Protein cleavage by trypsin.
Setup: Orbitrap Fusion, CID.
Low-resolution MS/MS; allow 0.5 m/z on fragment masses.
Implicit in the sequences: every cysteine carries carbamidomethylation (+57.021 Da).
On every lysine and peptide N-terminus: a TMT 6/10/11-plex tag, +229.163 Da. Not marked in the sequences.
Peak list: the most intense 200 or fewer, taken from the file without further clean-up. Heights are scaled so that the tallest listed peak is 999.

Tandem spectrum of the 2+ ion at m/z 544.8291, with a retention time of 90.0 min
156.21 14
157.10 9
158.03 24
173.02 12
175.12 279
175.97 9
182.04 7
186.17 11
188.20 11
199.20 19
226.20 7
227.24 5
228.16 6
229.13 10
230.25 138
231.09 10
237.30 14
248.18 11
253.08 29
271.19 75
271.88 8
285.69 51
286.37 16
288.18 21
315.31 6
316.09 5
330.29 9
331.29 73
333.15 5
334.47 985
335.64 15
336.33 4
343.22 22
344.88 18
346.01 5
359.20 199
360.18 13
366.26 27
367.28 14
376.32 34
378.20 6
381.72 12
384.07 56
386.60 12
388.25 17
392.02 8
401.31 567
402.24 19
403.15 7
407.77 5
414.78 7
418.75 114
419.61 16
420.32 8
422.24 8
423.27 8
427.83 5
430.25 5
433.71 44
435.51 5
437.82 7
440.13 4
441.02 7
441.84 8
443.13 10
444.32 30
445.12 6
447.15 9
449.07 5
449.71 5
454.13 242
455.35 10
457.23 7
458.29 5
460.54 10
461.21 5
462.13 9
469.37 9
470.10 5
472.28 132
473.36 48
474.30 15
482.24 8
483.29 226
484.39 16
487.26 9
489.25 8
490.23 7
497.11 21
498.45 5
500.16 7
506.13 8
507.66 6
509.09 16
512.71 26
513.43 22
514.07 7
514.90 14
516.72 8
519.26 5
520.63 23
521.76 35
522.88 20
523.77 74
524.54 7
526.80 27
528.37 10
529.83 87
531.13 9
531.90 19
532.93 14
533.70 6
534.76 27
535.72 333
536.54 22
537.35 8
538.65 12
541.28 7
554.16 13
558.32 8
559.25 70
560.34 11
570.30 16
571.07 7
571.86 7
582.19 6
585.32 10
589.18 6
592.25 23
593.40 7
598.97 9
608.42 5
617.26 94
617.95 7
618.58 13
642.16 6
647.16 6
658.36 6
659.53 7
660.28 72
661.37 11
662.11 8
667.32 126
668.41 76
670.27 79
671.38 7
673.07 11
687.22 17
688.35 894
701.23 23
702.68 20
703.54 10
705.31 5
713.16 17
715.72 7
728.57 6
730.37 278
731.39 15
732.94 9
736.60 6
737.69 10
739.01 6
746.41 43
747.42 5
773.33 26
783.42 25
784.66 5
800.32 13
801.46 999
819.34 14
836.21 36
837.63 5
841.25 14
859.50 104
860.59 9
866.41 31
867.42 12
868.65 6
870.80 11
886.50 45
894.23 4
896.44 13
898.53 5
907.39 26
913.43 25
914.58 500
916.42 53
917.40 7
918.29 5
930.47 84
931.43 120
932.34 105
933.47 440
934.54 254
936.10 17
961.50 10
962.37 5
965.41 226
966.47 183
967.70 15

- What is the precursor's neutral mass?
  1087.644 Da = 2 × (m/z − 1.00728).

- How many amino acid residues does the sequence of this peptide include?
  It has 7 residues.

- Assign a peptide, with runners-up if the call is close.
  #1 ELSELIR - secure

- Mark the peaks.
  158.03,y1-NH3+
175.12,y1+
271.19,y2-NH3+
288.18,y2+
331.29,a1+
359.20,b1+
360.18,b1+ 13C
401.31,y3+
402.24,y3+ 13C
444.32,a2+
454.13,b2-H2O+
472.28,b2+
473.36,b2+ 13C
535.72,precursor-H2O++
559.25,b3+
560.34,b3+ 13C
617.26,y5+
670.27,b4-H2O+
671.38,b4-H2O+ 13C
688.35,b4+
730.37,y6+
731.39,y6+ 13C
783.42,b5-H2O+
801.46,b5+
886.50,a6+
914.58,b6+